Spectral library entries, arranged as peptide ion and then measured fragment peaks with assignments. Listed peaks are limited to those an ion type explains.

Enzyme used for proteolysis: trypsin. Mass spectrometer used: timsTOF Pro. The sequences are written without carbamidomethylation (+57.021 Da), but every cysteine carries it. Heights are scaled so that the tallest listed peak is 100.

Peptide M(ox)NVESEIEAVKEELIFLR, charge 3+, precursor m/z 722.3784
361.156 27 b3
548.359 25 y4
642.271 32 b6-CH4SO
661.443 29 y5
665.383 46 y11-NH3++
706.266 34 b6
786.451 37 y13-NH3++
790.490 47 y6
838.462 50 y14++
902.990 100 y15++
952.513 42 y16++
1019.428 37 b9
1047.634 63 y8
Match confidence: very high, 99%

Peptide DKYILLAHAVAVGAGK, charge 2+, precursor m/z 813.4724
244.126 1 b2
332.190 4 y4
379.200 1 a3
407.192 5 b3
431.265 1 y5
502.297 3 y6
520.275 6 b4
601.363 3 y7
605.361 3 a5
610.374 2 y13++
633.360 7 b5
672.403 6 y8
676.381 2 b13++
691.907 4 y14++
746.440 6 b6
804.969 3 prec-NH3++
809.461 8 y9
817.479 2 b7
880.501 12 y10
954.547 3 b8
993.586 4 y11
994.590 4 y11 iso1
1106.670 8 y12
1124.643 2 b10
1625.935 100 prec
Match confidence: very high, 99%

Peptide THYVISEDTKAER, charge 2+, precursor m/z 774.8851
239.110 5 b2
375.197 3 y3
402.175 3 b3
501.245 17 b4
503.295 3 y4
604.336 14 y5
614.340 1 b5
702.350 2 y6-NH3
719.379 6 y6
848.404 1 y7
935.435 13 y8
1048.519 15 y9
1147.592 10 y10
1310.657 9 y11
1548.759 100 prec
Match confidence: very high, 99%

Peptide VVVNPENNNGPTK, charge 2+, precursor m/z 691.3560
248.159 1 y2
298.214 2 b3
345.211 2 y3
402.234 2 y4
412.255 1 b4
516.273 2 y5
534.241 2 y10-NH3++
542.754 8 y10++
569.229 2 PENNN internal
592.289 1 y11++
630.320 6 y6
638.351 1 b6
744.362 13 y7
873.403 10 y8
952.435 15 y9-H2O
970.457 100 y9
1067.472 2 y10-NH3
1084.498 26 y10
1183.569 17 y11
1381.711 6 prec
Match confidence: very high, 99%